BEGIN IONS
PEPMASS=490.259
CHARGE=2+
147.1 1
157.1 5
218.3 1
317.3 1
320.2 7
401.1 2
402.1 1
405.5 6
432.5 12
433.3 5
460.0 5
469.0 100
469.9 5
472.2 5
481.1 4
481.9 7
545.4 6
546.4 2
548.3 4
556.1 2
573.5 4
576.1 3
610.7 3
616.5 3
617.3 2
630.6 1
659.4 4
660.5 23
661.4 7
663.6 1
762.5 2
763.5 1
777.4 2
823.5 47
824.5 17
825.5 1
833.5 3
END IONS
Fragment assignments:
- 218.3: y2+ +AK
- 317.3: y3+ +V
- 432.5: y4+ +D
- 545.4: y5+ +I
- 660.5: y6+ +D
- 823.5: y7+ +Y
- 157.1: b1+ +(+43.01)-L
- 320.2: b2+ +Y
- 548.3: b4+ +DI
- 762.5: b6+ +DV
- 833.5: b7+ +A
- 546.4: y5+ isotope
- 661.4: y6+ isotope
- 763.5: b6+ isotope
- 824.5: y7+ isotope
ID: (+43.01)-LYDIDVAK (fairly confident)
Modified residues: carbamylation on the N-terminus | Formula: C44H70N10O15 | Share of listed intensity explained: 46% | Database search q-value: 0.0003 | From protein: Large ribosomal subunit protein uL23 (RPL23A, P62750) | Organism: Homo sapiens | Precursor neutral mass: 978.503 Da

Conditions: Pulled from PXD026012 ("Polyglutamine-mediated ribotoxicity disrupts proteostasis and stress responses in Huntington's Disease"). Species listed for the study: Homo sapiens and Mus musculus. Experimental condition: method: CID, ion trap MS/MS peak list (MaxQuant). Enzymatic digestion was performed using trypsin. The fragment scans are low resolution (about ±0.5 m/z).